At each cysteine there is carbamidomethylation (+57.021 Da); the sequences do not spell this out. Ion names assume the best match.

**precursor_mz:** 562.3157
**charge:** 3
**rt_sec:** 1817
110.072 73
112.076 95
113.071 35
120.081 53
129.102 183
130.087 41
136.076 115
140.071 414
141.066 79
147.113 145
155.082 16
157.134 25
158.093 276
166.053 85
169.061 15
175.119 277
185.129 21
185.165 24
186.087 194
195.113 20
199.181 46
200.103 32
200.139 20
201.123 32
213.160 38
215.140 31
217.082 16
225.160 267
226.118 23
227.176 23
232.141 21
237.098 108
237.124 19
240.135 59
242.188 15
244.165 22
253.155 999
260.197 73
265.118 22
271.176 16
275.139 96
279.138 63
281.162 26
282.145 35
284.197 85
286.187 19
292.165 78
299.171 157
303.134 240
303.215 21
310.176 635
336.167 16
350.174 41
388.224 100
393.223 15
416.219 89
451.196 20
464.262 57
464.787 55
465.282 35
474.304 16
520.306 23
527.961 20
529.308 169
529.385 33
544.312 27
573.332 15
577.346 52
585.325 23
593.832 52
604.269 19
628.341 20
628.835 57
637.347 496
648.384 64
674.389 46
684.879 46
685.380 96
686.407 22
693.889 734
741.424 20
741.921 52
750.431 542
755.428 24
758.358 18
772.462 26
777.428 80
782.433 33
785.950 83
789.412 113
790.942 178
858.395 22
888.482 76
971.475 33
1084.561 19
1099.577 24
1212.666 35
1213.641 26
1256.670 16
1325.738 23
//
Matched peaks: 175.119 = y1 +R, 303.215 = y2 +K, 529.385 = y4 +LL, 772.462 = y6 +NE, 464.787 = y7++ +R, 529.308 = y8++ +E, 593.832 = y9++ +E, 637.347 = y10++ +S, 693.889 = y11++ +L, 750.431 = y12++ +L, 785.950 = y13++ +A, 186.087 = b2 +NA, 299.171 = b3 +L, 286.187 = y2-NH3, 200.139 = y3-NH3++, 520.306 = y8-H2O++, 1256.670 = y10-NH3, 628.835 = y10-NH3++, 684.879 = y11-H2O++, 685.380 = y11-NH3++, 741.424 = y12-H2O++, 741.921 = y12-NH3++, 169.061 = b2-NH3, 281.162 = b3-H2O, 282.145 = b3-NH3, 158.093 = a2, 271.176 = a3
Peptide candidates: {"NALLSEERNELLKR": "secure, 99%"}
Calculated monoisotopic mass: 1683.9268 Da | Mass error: -0.9 ppm | Explained intensity: 38% | Backbone bonds with an ion: 11 of 13

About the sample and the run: Conditions of this sample: run type: standard. How were the ions fragmented? By HCD. Material: synthetic peptides.